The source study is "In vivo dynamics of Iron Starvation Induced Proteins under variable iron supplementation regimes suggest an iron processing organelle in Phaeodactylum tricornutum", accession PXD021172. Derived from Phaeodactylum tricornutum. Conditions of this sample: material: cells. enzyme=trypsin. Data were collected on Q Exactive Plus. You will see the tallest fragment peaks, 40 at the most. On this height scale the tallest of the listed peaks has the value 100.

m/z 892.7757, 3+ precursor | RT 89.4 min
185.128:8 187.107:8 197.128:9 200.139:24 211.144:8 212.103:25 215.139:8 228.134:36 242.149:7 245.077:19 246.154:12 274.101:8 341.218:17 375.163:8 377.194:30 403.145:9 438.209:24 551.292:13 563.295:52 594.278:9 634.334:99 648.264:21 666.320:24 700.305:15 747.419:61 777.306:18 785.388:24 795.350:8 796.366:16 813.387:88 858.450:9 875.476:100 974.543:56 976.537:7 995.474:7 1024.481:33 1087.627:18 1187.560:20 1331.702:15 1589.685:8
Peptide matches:
* IGNH[+15.9949]IDFPNYSADELVQIASVMAR (leaning, 65%)
Peak assignments:
185.128 8 internal IA
187.107 8 internal SV
197.128 9 unknown
200.139 24 internal VQ-CO
211.144 8 unknown
212.103 25 internal PN
215.139 8 unknown
228.134 36 internal VQ
242.149 7 internal QI
245.077 19 internal DE
246.154 12 y2+
274.101 8 internal SAD
341.218 17 internal LVQ
375.163 8 internal PNY
377.194 30 y3+
403.145 9 internal SADE
438.209 24 b4+
551.292 13 b5+
563.295 52 y5+
594.278 9 b10++
634.334 99 y6+
648.264 21 internal PNYSAD
666.320 24 b6+
700.305 15 unknown
747.419 61 y7+
777.306 18 unknown
785.388 24 a7+
795.350 8 b14++
796.366 16 b7-NH3+
813.387 88 b7+
858.450 9 y8-NH3+
875.476 100 y8+
974.543 56 y9+
976.537 7 unknown
995.474 7 unknown
1024.481 33 b9+
1087.627 18 y10+
1187.560 20 unknown
1331.702 15 y12+
1589.685 8 b14+